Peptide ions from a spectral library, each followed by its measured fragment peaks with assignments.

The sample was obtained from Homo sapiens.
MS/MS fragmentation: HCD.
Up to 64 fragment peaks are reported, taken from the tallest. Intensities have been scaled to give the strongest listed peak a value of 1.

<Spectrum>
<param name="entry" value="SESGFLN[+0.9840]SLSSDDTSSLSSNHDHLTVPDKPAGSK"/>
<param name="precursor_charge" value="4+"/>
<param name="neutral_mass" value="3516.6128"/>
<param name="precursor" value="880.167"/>
<peaks>
  <pt Mz="120.082" rel_int="0.29" ann="immonium F"/>
  <pt Mz="173.130" rel_int="0.15" ann="int(SL-CO)"/>
  <pt Mz="189.089" rel_int="0.42" ann="a2"/>
  <pt Mz="201.125" rel_int="0.14" ann="int(SL)"/>
  <pt Mz="217.084" rel_int="0.51" ann="b2"/>
  <pt Mz="228.136" rel_int="0.07"/>
  <pt Mz="292.132" rel_int="0.33" ann="int(SGF)"/>
  <pt Mz="297.158" rel_int="0.13"/>
  <pt Mz="304.116" rel_int="0.17" ann="b3"/>
  <pt Mz="315.169" rel_int="0.18"/>
  <pt Mz="343.128" rel_int="0.19" ann="b4-H2O"/>
  <pt Mz="400.222" rel_int="0.18" ann="y8++"/>
  <pt Mz="404.163" rel_int="0.12"/>
  <pt Mz="459.259" rel_int="0.32" ann="y5"/>
  <pt Mz="473.209" rel_int="0.14"/>
  <pt Mz="480.210" rel_int="0.26" ann="a5"/>
  <pt Mz="490.194" rel_int="0.28" ann="b5-H2O"/>
  <pt Mz="508.208" rel_int="0.20" ann="b5"/>
  <pt Mz="587.356" rel_int="0.36" ann="y6"/>
  <pt Mz="597.303" rel_int="0.13" ann="y17+++"/>
  <pt Mz="603.283" rel_int="0.19" ann="b6-H2O"/>
  <pt Mz="799.439" rel_int="1.00" ann="y8"/>
  <pt Mz="832.403" rel_int="0.12" ann="y24+++"/>
  <pt Mz="852.433" rel_int="0.15"/>
  <pt Mz="855.406" rel_int="0.11"/>
  <pt Mz="861.411" rel_int="0.27" ann="y25+++"/>
  <pt Mz="862.085" rel_int="0.27"/>
  <pt Mz="895.455" rel_int="0.37" ann="y17++"/>
  <pt Mz="898.521" rel_int="0.08" ann="y9"/>
  <pt Mz="899.440" rel_int="0.24"/>
  <pt Mz="911.459" rel_int="0.23"/>
  <pt Mz="928.123" rel_int="0.13" ann="y27+++"/>
  <pt Mz="928.456" rel_int="0.37" ann="y27+++ M+1"/>
  <pt Mz="943.487" rel_int="0.21" ann="y18-NH3++"/>
  <pt Mz="951.992" rel_int="0.16" ann="y18++"/>
  <pt Mz="952.490" rel_int="0.22" ann="y18++ M+1"/>
  <pt Mz="960.458" rel_int="0.15"/>
  <pt Mz="966.461" rel_int="0.35" ann="y28+++"/>
  <pt Mz="995.521" rel_int="0.31" ann="y19++"/>
  <pt Mz="998.149" rel_int="0.07"/>
  <pt Mz="999.555" rel_int="0.13" ann="y10"/>
  <pt Mz="1004.158" rel_int="0.13" ann="y29+++"/>
  <pt Mz="1004.497" rel_int="0.35" ann="y29+++ M+1"/>
  <pt Mz="1012.511" rel_int="0.13"/>
  <pt Mz="1030.521" rel_int="0.16" ann="y20-NH3++"/>
  <pt Mz="1039.026" rel_int="0.31" ann="y20++"/>
  <pt Mz="1047.016" rel_int="0.12"/>
  <pt Mz="1072.522" rel_int="0.16"/>
  <pt Mz="1089.545" rel_int="0.21" ann="y21++"/>
  <pt Mz="1101.188" rel_int="0.12" ann="y32+++"/>
  <pt Mz="1101.541" rel_int="0.25"/>
  <pt Mz="1118.069" rel_int="0.07"/>
  <pt Mz="1147.058" rel_int="0.17" ann="y22++"/>
  <pt Mz="1204.568" rel_int="0.21" ann="y23++"/>
  <pt Mz="1205.091" rel_int="0.22"/>
  <pt Mz="1248.107" rel_int="0.30" ann="y24++"/>
  <pt Mz="1249.646" rel_int="0.16"/>
  <pt Mz="1283.097" rel_int="0.12" ann="y25-NH3++"/>
  <pt Mz="1291.625" rel_int="0.39" ann="y25++"/>
  <pt Mz="1292.115" rel_int="0.75"/>
  <pt Mz="1345.699" rel_int="0.32"/>
  <pt Mz="1348.654" rel_int="0.17"/>
  <pt Mz="1392.158" rel_int="0.11"/>
  <pt Mz="1449.704" rel_int="0.13"/>
</peaks>
</Spectrum>
ID confidence: 0.95

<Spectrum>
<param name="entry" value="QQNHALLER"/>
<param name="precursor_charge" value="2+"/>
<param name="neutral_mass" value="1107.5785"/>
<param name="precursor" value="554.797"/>
<peaks>
  <pt Mz="110.071" rel_int="0.03" ann="immonium H"/>
  <pt Mz="129.102" rel_int="0.07"/>
  <pt Mz="130.086" rel_int="0.02"/>
  <pt Mz="130.097" rel_int="0.02"/>
  <pt Mz="136.076" rel_int="0.07"/>
  <pt Mz="147.113" rel_int="0.03"/>
  <pt Mz="175.119" rel_int="0.13" ann="y1"/>
  <pt Mz="211.119" rel_int="0.02"/>
  <pt Mz="213.991" rel_int="0.02"/>
  <pt Mz="217.081" rel_int="0.02"/>
  <pt Mz="239.113" rel_int="0.07" ann="b2-H2O"/>
  <pt Mz="240.097" rel_int="0.03" ann="b2-NH3"/>
  <pt Mz="241.081" rel_int="0.07"/>
  <pt Mz="255.019" rel_int="0.02"/>
  <pt Mz="256.003" rel_int="0.02"/>
  <pt Mz="257.124" rel_int="0.02" ann="b2"/>
  <pt Mz="259.092" rel_int="0.02"/>
  <pt Mz="273.029" rel_int="0.02"/>
  <pt Mz="284.010" rel_int="0.12"/>
  <pt Mz="295.011" rel_int="0.02"/>
  <pt Mz="304.161" rel_int="0.05" ann="y2"/>
  <pt Mz="313.025" rel_int="0.02"/>
  <pt Mz="315.039" rel_int="0.02"/>
  <pt Mz="352.114" rel_int="0.03"/>
  <pt Mz="369.717" rel_int="0.02" ann="y6++"/>
  <pt Mz="379.212" rel_int="0.02"/>
  <pt Mz="409.709" rel_int="0.02"/>
  <pt Mz="417.244" rel_int="0.08" ann="y3"/>
  <pt Mz="426.743" rel_int="0.02" ann="y7++"/>
  <pt Mz="445.730" rel_int="0.02"/>
  <pt Mz="454.973" rel_int="0.07"/>
  <pt Mz="455.962" rel_int="0.02"/>
  <pt Mz="463.206" rel_int="0.09"/>
  <pt Mz="464.959" rel_int="0.07"/>
  <pt Mz="465.955" rel_int="0.06"/>
  <pt Mz="479.970" rel_int="0.03"/>
  <pt Mz="480.960" rel_int="0.02"/>
  <pt Mz="482.253" rel_int="0.02" ann="y8-NH3++"/>
  <pt Mz="491.201" rel_int="0.02" ann="b4-NH3"/>
  <pt Mz="496.986" rel_int="0.06"/>
  <pt Mz="498.219" rel_int="0.02"/>
  <pt Mz="501.171" rel_int="0.02"/>
  <pt Mz="509.986" rel_int="0.02"/>
  <pt Mz="527.263" rel_int="0.05"/>
  <pt Mz="530.329" rel_int="0.12" ann="y4"/>
  <pt Mz="537.280" rel_int="0.17"/>
  <pt Mz="537.773" rel_int="0.17"/>
  <pt Mz="545.273" rel_int="0.02"/>
  <pt Mz="545.791" rel_int="0.66" ann="p-H2O++"/>
  <pt Mz="546.286" rel_int="1.00" ann="p-NH3++"/>
  <pt Mz="562.236" rel_int="0.06" ann="b5-NH3"/>
  <pt Mz="601.368" rel_int="0.19" ann="y5"/>
  <pt Mz="602.362" rel_int="0.05"/>
  <pt Mz="646.387" rel_int="0.06"/>
  <pt Mz="647.304" rel_int="0.02"/>
  <pt Mz="675.319" rel_int="0.02" ann="b6-NH3"/>
  <pt Mz="738.425" rel_int="0.08" ann="y6"/>
  <pt Mz="767.830" rel_int="0.02"/>
  <pt Mz="774.315" rel_int="0.03"/>
  <pt Mz="775.435" rel_int="0.02"/>
  <pt Mz="852.467" rel_int="0.16" ann="y7"/>
  <pt Mz="890.453" rel_int="0.03"/>
  <pt Mz="916.468" rel_int="0.03" ann="b8-H2O"/>
  <pt Mz="917.435" rel_int="0.02" ann="b8-NH3"/>
</peaks>
</Spectrum>
ID confidence: 0.99

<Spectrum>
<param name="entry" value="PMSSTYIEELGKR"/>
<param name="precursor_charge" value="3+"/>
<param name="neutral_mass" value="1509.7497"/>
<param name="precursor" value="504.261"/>
<peaks>
  <pt Mz="102.055" rel_int="0.16" ann="immonium E"/>
  <pt Mz="104.053" rel_int="0.06" ann="immonium M"/>
  <pt Mz="110.071" rel_int="0.08"/>
  <pt Mz="120.081" rel_int="0.26"/>
  <pt Mz="129.066" rel_int="0.03"/>
  <pt Mz="129.102" rel_int="0.22"/>
  <pt Mz="130.050" rel_int="0.03"/>
  <pt Mz="130.086" rel_int="0.03"/>
  <pt Mz="136.066" rel_int="0.03"/>
  <pt Mz="136.076" rel_int="0.55" ann="immonium Y"/>
  <pt Mz="137.116" rel_int="0.06"/>
  <pt Mz="143.082" rel_int="0.03"/>
  <pt Mz="147.113" rel_int="0.05"/>
  <pt Mz="149.045" rel_int="0.15"/>
  <pt Mz="153.102" rel_int="0.21"/>
  <pt Mz="159.092" rel_int="0.04"/>
  <pt Mz="167.055" rel_int="0.47"/>
  <pt Mz="175.119" rel_int="0.28" ann="y1"/>
  <pt Mz="185.127" rel_int="0.08"/>
  <pt Mz="186.124" rel_int="0.08"/>
  <pt Mz="187.108" rel_int="0.02"/>
  <pt Mz="187.144" rel_int="0.03"/>
  <pt Mz="199.181" rel_int="0.03"/>
  <pt Mz="201.106" rel_int="0.18" ann="a2"/>
  <pt Mz="201.122" rel_int="0.04"/>
  <pt Mz="213.088" rel_int="0.03"/>
  <pt Mz="215.138" rel_int="0.04"/>
  <pt Mz="216.098" rel_int="0.03"/>
  <pt Mz="229.100" rel_int="0.08" ann="b2"/>
  <pt Mz="239.095" rel_int="0.10"/>
  <pt Mz="243.134" rel_int="0.04"/>
  <pt Mz="251.103" rel_int="0.10"/>
  <pt Mz="258.109" rel_int="0.07"/>
  <pt Mz="281.050" rel_int="0.13"/>
  <pt Mz="298.121" rel_int="0.03" ann="b3-H2O"/>
  <pt Mz="299.061" rel_int="1.00"/>
  <pt Mz="301.059" rel_int="0.11"/>
  <pt Mz="316.133" rel_int="0.10" ann="b3"/>
  <pt Mz="343.207" rel_int="0.04" ann="y3-NH3"/>
  <pt Mz="344.976" rel_int="0.19"/>
  <pt Mz="346.973" rel_int="0.03"/>
  <pt Mz="359.028" rel_int="0.15"/>
  <pt Mz="360.235" rel_int="0.17" ann="y3"/>
  <pt Mz="415.034" rel_int="0.12"/>
  <pt Mz="417.035" rel_int="0.03"/>
  <pt Mz="418.993" rel_int="0.15"/>
  <pt Mz="421.173" rel_int="0.03"/>
  <pt Mz="468.191" rel_int="0.07"/>
  <pt Mz="473.318" rel_int="0.21" ann="y4"/>
  <pt Mz="486.200" rel_int="0.10" ann="b5-H2O"/>
  <pt Mz="602.362" rel_int="0.21" ann="y5"/>
  <pt Mz="639.290" rel_int="0.03"/>
  <pt Mz="649.261" rel_int="0.08" ann="b6-H2O"/>
  <pt Mz="667.265" rel_int="0.03" ann="b6"/>
  <pt Mz="708.300" rel_int="0.04"/>
  <pt Mz="713.390" rel_int="0.09" ann="y6-H2O"/>
  <pt Mz="714.380" rel_int="0.03" ann="y6-NH3"/>
  <pt Mz="726.337" rel_int="0.03"/>
  <pt Mz="727.347" rel_int="0.03"/>
  <pt Mz="731.405" rel_int="0.46" ann="y6"/>
  <pt Mz="844.490" rel_int="0.20" ann="y7"/>
  <pt Mz="1007.538" rel_int="0.04" ann="y8"/>
  <pt Mz="1108.582" rel_int="0.03" ann="y9"/>
  <pt Mz="1195.626" rel_int="0.03" ann="y10"/>
</peaks>
</Spectrum>
ID confidence: 0.99

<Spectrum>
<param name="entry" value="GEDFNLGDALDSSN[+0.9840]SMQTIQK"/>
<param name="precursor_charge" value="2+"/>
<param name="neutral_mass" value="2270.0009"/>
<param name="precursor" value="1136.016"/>
<peaks>
  <pt Mz="101.071" rel_int="0.29" ann="immonium Q"/>
  <pt Mz="102.055" rel_int="0.24" ann="immonium E"/>
  <pt Mz="110.072" rel_int="0.19"/>
  <pt Mz="120.081" rel_int="1.00" ann="immonium F"/>
  <pt Mz="129.102" rel_int="0.61" ann="y1-H2O"/>
  <pt Mz="130.086" rel_int="0.17" ann="y1-NH3"/>
  <pt Mz="136.076" rel_int="0.85"/>
  <pt Mz="137.116" rel_int="0.18"/>
  <pt Mz="147.113" rel_int="0.32" ann="y1"/>
  <pt Mz="159.076" rel_int="0.22" ann="a2"/>
  <pt Mz="175.119" rel_int="0.45"/>
  <pt Mz="183.112" rel_int="0.18"/>
  <pt Mz="187.071" rel_int="0.64" ann="b2"/>
  <pt Mz="200.139" rel_int="0.24" ann="int(NL-CO)"/>
  <pt Mz="201.124" rel_int="0.27" ann="int(LD-CO)"/>
  <pt Mz="213.086" rel_int="0.28"/>
  <pt Mz="226.118" rel_int="0.22"/>
  <pt Mz="227.103" rel_int="0.24"/>
  <pt Mz="228.134" rel_int="0.24" ann="int(NL)"/>
  <pt Mz="229.118" rel_int="0.28" ann="int(LD)"/>
  <pt Mz="235.108" rel_int="0.54" ann="int(DF-CO)"/>
  <pt Mz="239.066" rel_int="0.19"/>
  <pt Mz="240.135" rel_int="0.25"/>
  <pt Mz="242.149" rel_int="0.27" ann="int(IQ)"/>
  <pt Mz="244.093" rel_int="0.32" ann="int(GDA)"/>
  <pt Mz="257.161" rel_int="0.49" ann="y2-H2O"/>
  <pt Mz="258.144" rel_int="0.87" ann="y2-NH3"/>
  <pt Mz="260.106" rel_int="0.20" ann="int(MQ)"/>
  <pt Mz="262.118" rel_int="0.37" ann="int(FN)"/>
  <pt Mz="263.101" rel_int="0.40" ann="int(DF)"/>
  <pt Mz="275.170" rel_int="0.46" ann="y2"/>
  <pt Mz="302.098" rel_int="0.95" ann="b3"/>
  <pt Mz="357.176" rel_int="0.21" ann="int(LGDA)"/>
  <pt Mz="370.162" rel_int="0.28"/>
  <pt Mz="377.146" rel_int="0.30" ann="int(DFN)"/>
  <pt Mz="388.254" rel_int="0.37" ann="y3"/>
  <pt Mz="421.172" rel_int="0.24"/>
  <pt Mz="489.303" rel_int="0.81" ann="y4"/>
  <pt Mz="512.212" rel_int="0.21"/>
  <pt Mz="518.183" rel_int="0.18"/>
  <pt Mz="546.181" rel_int="0.42" ann="b5-NH3"/>
  <pt Mz="600.336" rel_int="0.24" ann="y5-NH3"/>
  <pt Mz="617.365" rel_int="0.29" ann="y5"/>
  <pt Mz="631.274" rel_int="0.22"/>
  <pt Mz="658.285" rel_int="0.22" ann="b6-H2O"/>
  <pt Mz="659.270" rel_int="0.42" ann="b6-NH3"/>
  <pt Mz="676.288" rel_int="0.27" ann="b6"/>
  <pt Mz="748.395" rel_int="0.23" ann="y6"/>
  <pt Mz="835.436" rel_int="0.57" ann="y7"/>
  <pt Mz="927.484" rel_int="0.23"/>
  <pt Mz="950.469" rel_int="0.45" ann="y8"/>
  <pt Mz="1037.493" rel_int="0.27" ann="y9"/>
  <pt Mz="1038.478" rel_int="0.20"/>
  <pt Mz="1072.507" rel_int="0.18"/>
  <pt Mz="1123.529" rel_int="0.21"/>
  <pt Mz="1124.532" rel_int="0.66" ann="y10"/>
  <pt Mz="1222.539" rel_int="0.18" ann="y11-NH3"/>
  <pt Mz="1238.550" rel_int="0.25"/>
  <pt Mz="1239.562" rel_int="0.65" ann="y11"/>
  <pt Mz="1352.654" rel_int="0.32" ann="y12"/>
  <pt Mz="1353.629" rel_int="0.20"/>
  <pt Mz="1423.688" rel_int="0.32" ann="y13"/>
  <pt Mz="1595.733" rel_int="0.39" ann="y15"/>
  <pt Mz="1596.710" rel_int="0.26"/>
</peaks>
</Spectrum>
ID confidence: 0.99